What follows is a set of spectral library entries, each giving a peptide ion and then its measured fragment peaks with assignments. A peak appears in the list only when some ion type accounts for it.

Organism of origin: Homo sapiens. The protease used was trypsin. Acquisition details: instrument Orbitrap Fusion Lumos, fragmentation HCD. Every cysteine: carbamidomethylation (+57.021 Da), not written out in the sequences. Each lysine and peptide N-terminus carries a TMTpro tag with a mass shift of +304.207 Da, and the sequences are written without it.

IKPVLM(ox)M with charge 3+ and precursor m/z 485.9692
150.058(94) y1
169.133(100) int PV-CO
197.128(51) int PV
233.095(244) y2-CH4SO
261.127(72) int LM(ox)
279.083(19) y2-H2O
297.093(205) y2
305.214(93) cleaved tag
310.213(37) int PVL
346.179(61) y3-CH4SO
390.303(52) a1
410.178(51) y3
418.299(158) b1
425.804(994) b2 2+
464.637(49) precursor-CH4SO 3+
474.330(85) b3 2+
523.865(1000) b4 2+
580.407(419) b5 2+
606.298(17) y5
629.430(37) int KPV
742.515(26) int KPVL
How sure: 98%

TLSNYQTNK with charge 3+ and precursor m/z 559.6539
136.076(851) Imm-Y
202.082(29) int SN
250.119(36) int NY-CO
278.114(23) int NY
292.129(64) int YQ
305.215(159) cleaved tag
365.146(23) int SNY
388.733(56) y4-H2O 2+
406.263(236) b1
451.321(338) y1
491.352(29) a2
501.336(39) b2-H2O
519.347(370) b2
527.291(201) y6-H2O 2+
527.792(251) y6-H2O 2+ iso1
548.337(74) y2-NH3
565.364(399) y2
578.384(25) a3
588.368(152) b3-H2O
606.379(261) b3
648.401(40) y3-H2O
649.385(45) y3-NH3
666.411(519) y3
692.427(108) a4
702.411(129) b4-H2O
720.422(1000) b4
776.458(42) y4-H2O
777.444(91) y4-NH3
794.469(64) y4
855.490(120) a5
883.485(223) b5
1011.543(40) b6
How sure: 99%